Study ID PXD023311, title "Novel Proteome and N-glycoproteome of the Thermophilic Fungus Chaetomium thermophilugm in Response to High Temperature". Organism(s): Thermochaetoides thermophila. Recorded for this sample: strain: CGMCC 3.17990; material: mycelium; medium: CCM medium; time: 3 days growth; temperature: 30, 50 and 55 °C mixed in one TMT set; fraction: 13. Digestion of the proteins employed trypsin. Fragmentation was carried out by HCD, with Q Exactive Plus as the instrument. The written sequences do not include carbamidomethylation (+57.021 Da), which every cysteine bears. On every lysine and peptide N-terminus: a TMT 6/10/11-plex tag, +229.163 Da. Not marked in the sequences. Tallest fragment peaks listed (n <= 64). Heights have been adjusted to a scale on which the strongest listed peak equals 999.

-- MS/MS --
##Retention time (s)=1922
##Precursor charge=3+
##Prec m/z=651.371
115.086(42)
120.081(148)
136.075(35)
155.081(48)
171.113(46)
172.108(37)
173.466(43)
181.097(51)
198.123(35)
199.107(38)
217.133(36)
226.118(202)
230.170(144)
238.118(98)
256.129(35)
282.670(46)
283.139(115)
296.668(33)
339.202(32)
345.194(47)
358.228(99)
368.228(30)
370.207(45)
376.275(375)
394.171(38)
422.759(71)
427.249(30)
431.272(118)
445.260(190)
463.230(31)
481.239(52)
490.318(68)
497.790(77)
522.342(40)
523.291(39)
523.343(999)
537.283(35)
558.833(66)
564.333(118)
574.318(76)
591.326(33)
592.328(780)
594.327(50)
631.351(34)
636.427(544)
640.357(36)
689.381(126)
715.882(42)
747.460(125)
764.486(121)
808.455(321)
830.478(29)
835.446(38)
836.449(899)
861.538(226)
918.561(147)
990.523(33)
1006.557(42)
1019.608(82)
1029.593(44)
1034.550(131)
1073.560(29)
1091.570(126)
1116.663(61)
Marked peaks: y(1) at 376.275, y(2) at 523.343, y(3) at 636.427, y(4) at 764.486, y(5) at 861.538, y(5)++ at 431.272, y(6) at 918.561, y(7) at 1019.608, y(8) at 1116.663, y(8)++ at 558.833, b(1) at 358.228, b(2) at 445.260, b(3) at 592.328, b(4) at 689.381, b(5) at 836.449, b(7) at 1034.550, b(8) at 1091.570, y(4)-NH3 at 747.460, y(5)-NH3++ at 422.759, b(2)-H2O at 427.249, b(3)-H2O at 574.318, b(8)-H2O at 1073.560, a(3) at 564.333, a(5) at 808.455, a(7) at 1006.557, internal GP at 155.081, internal PT-CO at 171.113, internal PT-H2O at 181.097, internal PQ-CO at 198.123, internal PT at 199.107, internal PQ at 226.118, internal PTG-H2O at 238.118, internal PTG at 256.129, internal GPQ at 283.139, internal PQI at 339.202, internal PTGPQ at 481.239, internal PTGPQI at 594.327, imm. F at 120.081, tag ion at 230.170
Sequences that fit:
1. QSFPFPTGPQIFK | confident
PTMs: only the fixed ones | Formula: C89[13C]8H144N18[15N]2O22 | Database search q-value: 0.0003 | From protein: enoyl-[acyl-carrier-protein] reductase (CTHT_0013250, G0S1D9) | Organism: Chaetomium thermophilum | Precursor neutral mass: 1951.091 Da | Order not shown by the fragments: none